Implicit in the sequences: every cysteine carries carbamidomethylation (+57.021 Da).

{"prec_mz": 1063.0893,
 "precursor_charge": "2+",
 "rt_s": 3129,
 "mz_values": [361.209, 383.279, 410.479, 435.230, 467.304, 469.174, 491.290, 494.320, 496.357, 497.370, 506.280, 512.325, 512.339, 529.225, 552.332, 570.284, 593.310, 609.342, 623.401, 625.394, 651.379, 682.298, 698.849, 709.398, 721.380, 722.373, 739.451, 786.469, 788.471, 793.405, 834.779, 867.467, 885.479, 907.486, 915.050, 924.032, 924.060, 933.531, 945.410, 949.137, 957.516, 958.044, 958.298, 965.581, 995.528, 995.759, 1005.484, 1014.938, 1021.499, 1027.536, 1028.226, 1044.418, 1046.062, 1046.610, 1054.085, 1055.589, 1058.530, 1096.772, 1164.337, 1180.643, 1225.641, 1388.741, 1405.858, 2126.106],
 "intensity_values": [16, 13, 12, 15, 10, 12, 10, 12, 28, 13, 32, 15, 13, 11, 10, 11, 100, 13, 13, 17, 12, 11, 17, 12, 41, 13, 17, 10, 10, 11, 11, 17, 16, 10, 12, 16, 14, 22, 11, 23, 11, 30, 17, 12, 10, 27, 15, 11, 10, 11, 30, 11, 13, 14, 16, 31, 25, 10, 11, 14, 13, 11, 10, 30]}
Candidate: VIVAIENPQDIIVQSARPY
Estimated probability: 0.99
Not ruled out: nothing close
Elemental formula: C96H157N25O29 | Calculated mass: 2124.1579 Da | Error: +2.9 ppm | Share of listed intensity explained: 30% | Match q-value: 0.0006 | Stretches of unproven order: V1-V3, A4-I5, P8-D10, I12-V13, P18-Y19
Annotation:
* 593.310 = y_5
* 721.380 = y_6
* 506.280 = y_4
* 496.357 = b_5
* 933.531 = y_8
* 625.394 = b_6
* 739.451 = b_7
* 1054.085 = prec-H2O²⁺
* 924.032 = b_17²⁺
* 435.230 = y_3
* 1046.610 = y_9
* 907.486 = y_16²⁺

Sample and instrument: The sample under study is from Arabidopsis thaliana. Recorded for this sample: material: seedlings; time: 10 days; extract: anti-GFP immunoprecipitation. Digested with trypsin. Data were collected with CID fragmentation on timsTOF Pro.